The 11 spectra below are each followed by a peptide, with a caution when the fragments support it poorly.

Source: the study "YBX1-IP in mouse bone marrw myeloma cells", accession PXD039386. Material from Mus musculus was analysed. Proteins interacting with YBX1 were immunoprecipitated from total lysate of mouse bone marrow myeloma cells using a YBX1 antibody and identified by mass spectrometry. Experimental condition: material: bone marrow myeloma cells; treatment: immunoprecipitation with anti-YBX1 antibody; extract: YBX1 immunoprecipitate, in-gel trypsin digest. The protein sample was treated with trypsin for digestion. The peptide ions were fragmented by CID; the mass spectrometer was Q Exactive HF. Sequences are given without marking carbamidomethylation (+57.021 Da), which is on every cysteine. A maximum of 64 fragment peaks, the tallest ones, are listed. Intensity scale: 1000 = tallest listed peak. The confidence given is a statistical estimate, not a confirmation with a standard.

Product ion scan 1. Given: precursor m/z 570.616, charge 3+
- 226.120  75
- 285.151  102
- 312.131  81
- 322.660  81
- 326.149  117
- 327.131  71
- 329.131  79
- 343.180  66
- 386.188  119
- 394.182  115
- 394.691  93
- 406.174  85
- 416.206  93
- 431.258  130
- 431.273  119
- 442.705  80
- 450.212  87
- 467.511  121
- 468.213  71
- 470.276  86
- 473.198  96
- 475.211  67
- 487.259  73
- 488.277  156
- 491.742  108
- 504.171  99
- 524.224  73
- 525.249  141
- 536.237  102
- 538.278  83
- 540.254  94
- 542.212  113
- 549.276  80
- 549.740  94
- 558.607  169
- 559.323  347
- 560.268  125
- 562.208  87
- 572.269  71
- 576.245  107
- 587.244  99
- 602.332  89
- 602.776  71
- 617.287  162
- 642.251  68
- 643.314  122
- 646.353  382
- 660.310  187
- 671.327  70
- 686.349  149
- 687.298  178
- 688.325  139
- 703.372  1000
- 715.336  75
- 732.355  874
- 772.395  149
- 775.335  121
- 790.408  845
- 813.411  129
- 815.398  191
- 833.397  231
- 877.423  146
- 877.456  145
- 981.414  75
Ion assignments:
y9-H2O^2+ 343.180
b4 416.206
y5 431.258
y6 488.277
b12-NH3^2+ 524.224
y7 559.323
b6 560.268
b14-H2O^2+ 602.776
b7-H2O 643.314
y8 646.353
y9-NH3 686.349
y9 703.372
b8-NH3 715.336
b8 732.355
y10-H2O 772.395
y10 790.408
b9-H2O 815.398
b9 833.397
y11 877.423
Best candidate: KEGTGSTATSSGSAGGAVGK (0.99)
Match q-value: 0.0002

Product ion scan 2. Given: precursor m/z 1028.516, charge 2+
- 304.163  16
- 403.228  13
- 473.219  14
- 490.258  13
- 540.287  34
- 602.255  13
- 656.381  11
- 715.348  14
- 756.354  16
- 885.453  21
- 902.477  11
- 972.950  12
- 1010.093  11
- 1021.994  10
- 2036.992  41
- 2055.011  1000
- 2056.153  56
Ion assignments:
y2 304.163
y3 403.228
b4 473.219
y4 540.287
b6 715.348
y6 756.354
b8 885.453
Best candidate: LCAQLEGLQSTVTDHVER (0.90)
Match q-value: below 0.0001

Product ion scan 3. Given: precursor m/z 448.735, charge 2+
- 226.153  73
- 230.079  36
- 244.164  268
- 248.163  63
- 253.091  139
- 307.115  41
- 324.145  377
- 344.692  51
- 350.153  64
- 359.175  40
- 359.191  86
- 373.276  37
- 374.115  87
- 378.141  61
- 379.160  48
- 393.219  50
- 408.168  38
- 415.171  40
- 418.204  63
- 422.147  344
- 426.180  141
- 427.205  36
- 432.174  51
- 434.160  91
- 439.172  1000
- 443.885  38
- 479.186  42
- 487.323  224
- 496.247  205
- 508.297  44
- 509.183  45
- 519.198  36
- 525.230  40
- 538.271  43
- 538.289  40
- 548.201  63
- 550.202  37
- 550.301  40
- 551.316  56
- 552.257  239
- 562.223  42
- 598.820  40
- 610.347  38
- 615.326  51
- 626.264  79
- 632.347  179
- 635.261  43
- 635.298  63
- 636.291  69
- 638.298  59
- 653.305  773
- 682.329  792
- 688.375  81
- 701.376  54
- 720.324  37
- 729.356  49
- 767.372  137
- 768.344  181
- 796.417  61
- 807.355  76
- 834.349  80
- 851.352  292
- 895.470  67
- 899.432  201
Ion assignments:
y2-H2O 226.153
y2 244.164
y3 359.191
int WHD 439.172
y4 496.247
b4 538.271
int LWHD 552.257
b5-H2O 635.298
b5 653.305
y5 682.329
Best candidate: TLWHDPK (0.95)
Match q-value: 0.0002

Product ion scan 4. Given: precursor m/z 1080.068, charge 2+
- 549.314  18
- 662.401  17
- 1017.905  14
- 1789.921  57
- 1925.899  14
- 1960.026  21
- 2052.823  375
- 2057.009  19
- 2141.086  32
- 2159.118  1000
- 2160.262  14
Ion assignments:
y4 549.314
y5 662.401
y15 1789.921
y17 1960.026
parent 2159.118
Best candidate: AQGLPVTCEVAPHHLFLNR (0.60)

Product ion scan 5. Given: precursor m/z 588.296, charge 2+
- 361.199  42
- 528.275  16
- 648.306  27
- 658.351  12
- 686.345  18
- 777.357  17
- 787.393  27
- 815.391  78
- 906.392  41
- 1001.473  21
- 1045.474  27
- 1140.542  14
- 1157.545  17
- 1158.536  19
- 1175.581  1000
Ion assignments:
y2 361.199
b4 528.275
y5 648.306
a6 658.351
b6 686.345
y6 777.357
a7 787.393
b7 815.391
y7 906.392
b8 1001.473
y8-NH3 1045.474
parent 1175.581
Best candidate: LREESAEWR (0.99)
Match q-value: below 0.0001

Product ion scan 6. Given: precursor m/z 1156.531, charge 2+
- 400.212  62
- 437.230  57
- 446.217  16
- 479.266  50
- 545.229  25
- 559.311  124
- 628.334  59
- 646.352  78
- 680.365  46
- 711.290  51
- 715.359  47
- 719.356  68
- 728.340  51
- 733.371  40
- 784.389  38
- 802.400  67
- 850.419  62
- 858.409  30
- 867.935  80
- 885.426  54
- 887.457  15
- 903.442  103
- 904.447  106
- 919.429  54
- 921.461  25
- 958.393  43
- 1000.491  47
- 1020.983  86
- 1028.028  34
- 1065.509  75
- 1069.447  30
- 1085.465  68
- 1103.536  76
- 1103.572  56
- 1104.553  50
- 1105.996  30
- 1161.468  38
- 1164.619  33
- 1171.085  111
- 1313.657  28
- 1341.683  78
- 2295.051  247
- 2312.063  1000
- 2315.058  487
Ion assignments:
b5 446.217
b6 559.311
b7-H2O 628.334
b7 646.352
b8-H2O 715.359
b8 733.371
b9-H2O 802.400
b10-H2O 903.442
b10-H2O 13C 904.447
b10 921.461
b11-H2O 1000.491
y9 1069.447
parent 2312.063
Best candidate: GSTVTISSSTPPQNCSGNTNFR (0.90)
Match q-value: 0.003

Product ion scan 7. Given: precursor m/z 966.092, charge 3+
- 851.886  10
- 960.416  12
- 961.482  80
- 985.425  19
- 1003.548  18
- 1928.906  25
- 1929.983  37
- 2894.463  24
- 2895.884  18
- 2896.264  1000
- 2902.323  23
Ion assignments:
parent-NH3^3+ 960.416
parent 2896.264
Best candidate: KREDEEEEEGSIVNGSTTEDEEQTR (0.60)

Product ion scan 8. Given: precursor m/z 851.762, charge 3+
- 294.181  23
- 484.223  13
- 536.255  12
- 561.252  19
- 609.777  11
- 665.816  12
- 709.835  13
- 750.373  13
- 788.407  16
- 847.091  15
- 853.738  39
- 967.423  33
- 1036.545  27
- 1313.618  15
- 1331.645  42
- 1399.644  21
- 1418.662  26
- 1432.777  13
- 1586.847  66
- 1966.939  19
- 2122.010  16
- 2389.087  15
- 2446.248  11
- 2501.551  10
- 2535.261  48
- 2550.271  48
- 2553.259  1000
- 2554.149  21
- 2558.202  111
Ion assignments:
y2 294.181
b8^2+ 484.223
b10^2+ 561.252
b11^2+ 609.777
b13^2+ 709.835
b14-H2O^2+ 750.373
b8 967.423
y9 1036.545
b12-H2O 1313.618
b12 1331.645
b13 1418.662
y13 1432.777
y15 1586.847
parent 2553.259
Best candidate: RAETHENEPGPLSVGDELLSQFK (0.90)
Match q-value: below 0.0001

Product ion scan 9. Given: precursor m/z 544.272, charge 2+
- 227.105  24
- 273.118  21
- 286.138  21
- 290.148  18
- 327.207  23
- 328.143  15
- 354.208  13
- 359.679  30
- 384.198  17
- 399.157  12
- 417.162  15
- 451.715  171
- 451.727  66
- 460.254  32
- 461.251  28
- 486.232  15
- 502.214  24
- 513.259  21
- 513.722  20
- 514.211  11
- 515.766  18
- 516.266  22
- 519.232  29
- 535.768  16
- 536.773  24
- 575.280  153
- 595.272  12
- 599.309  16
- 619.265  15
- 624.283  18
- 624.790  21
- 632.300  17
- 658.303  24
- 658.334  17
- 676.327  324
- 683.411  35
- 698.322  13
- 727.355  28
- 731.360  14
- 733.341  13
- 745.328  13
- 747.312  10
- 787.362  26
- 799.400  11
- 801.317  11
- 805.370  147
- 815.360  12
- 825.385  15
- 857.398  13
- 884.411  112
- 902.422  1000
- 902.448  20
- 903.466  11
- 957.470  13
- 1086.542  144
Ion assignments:
int PE 227.105
y2-NH3 273.118
int DAV 286.138
y2 290.148
int ETDA 417.162
y8^2+ 451.715
y4 460.254
y9^2+ 515.766
y9^2+ 13C 516.266
y5 575.280
y6 676.327
y7-H2O 787.362
y7 805.370
y8-H2O 884.411
y8 902.422
Best candidate: GKPETDAVDR (0.99)
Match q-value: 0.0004

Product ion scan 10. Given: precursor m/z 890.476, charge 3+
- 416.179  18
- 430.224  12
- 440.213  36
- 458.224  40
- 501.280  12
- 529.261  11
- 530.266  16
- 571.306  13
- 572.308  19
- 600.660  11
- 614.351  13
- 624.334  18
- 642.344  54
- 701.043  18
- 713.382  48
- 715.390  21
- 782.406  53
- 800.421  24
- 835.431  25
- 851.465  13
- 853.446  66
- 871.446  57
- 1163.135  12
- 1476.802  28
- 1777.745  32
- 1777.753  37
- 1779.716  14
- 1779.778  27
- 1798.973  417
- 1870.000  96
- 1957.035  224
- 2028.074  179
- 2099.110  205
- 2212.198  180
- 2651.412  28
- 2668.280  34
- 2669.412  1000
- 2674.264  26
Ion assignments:
b5-H2O 440.213
b5 458.224
b6 571.306
a7 614.351
b7-H2O 624.334
b7 642.344
b8 713.382
b9-H2O 782.406
b9 800.421
y16^2+ 851.465
b10-H2O 853.446
b10 871.446
y23^2+ 1163.135
y14 1476.802
y17 1798.973
y18 1870.000
y19 1957.035
y20 2028.074
y21 2099.110
y22 2212.198
parent 2669.412
Best candidate: GAESILAASAPPQHQERPGAVAIGSVR (0.90)
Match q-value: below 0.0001

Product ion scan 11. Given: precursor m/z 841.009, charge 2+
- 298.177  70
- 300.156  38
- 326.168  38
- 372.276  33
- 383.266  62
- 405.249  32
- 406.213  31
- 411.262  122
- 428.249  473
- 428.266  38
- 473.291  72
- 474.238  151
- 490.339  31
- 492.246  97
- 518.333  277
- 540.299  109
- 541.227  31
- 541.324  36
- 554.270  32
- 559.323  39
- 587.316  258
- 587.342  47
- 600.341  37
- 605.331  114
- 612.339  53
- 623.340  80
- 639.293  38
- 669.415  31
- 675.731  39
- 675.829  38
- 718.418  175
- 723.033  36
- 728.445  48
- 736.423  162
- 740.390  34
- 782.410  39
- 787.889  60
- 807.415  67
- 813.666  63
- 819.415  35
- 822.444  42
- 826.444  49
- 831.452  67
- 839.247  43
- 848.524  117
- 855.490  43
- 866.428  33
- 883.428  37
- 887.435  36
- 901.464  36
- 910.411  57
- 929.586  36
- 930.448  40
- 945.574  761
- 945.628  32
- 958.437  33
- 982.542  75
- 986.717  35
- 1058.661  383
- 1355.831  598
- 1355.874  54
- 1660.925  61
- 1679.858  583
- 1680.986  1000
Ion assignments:
a3 298.177
b3 326.168
int LPPP 405.249
int PSIL 411.262
y4 428.249
y9^2+ 473.291
b5-H2O 492.246
int PPPLI 518.333
b6-H2O 605.331
b6 623.340
y13-H2O^2+ 669.415
b7-H2O 718.418
b7 736.423
y8 848.524
y9 945.574
y10 1058.661
y13 1355.831
parent 1680.986
Best candidate: EPVPSILPPPLIPPSK (0.90)
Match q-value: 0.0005